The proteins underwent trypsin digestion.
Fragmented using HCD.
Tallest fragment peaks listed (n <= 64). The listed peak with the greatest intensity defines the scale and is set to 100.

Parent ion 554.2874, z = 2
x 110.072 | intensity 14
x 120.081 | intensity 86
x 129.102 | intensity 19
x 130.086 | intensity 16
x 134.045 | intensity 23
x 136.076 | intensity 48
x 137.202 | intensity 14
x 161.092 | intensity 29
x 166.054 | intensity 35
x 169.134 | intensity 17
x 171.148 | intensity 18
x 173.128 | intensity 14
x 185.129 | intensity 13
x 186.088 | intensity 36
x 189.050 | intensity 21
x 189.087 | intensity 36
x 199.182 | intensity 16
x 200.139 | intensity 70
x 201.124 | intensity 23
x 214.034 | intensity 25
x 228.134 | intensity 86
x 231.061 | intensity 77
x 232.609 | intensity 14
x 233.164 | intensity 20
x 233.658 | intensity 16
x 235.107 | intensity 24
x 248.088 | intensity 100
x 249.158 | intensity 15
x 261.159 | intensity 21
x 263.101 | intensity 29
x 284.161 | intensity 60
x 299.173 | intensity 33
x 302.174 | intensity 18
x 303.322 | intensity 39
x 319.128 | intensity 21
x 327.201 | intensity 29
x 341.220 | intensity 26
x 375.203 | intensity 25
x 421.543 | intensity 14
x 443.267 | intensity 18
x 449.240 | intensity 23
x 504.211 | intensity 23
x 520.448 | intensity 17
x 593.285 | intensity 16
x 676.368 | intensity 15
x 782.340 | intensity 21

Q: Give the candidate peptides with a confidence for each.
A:
- TSLFLNLAND (99%)

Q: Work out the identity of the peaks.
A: 120.081 is imm. F, 134.045 is y1+, 161.092 is a2+, 189.087 is b2+, 231.061 is y2-NH3+, 248.088 is y2+, 284.161 is b3-H2O+, 299.173 is NLA internal, 302.174 is b3+, 319.128 is y3+, 341.220 is LNL internal, 375.203 is FLN internal, 449.240 is b4+, 676.368 is b6+

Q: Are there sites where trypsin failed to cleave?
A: No missed sites.

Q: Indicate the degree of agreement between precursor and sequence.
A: The calculated value is m/z 554.2877, and the resulting error is -0.5 ppm.

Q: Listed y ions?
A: y1, y2 and y3.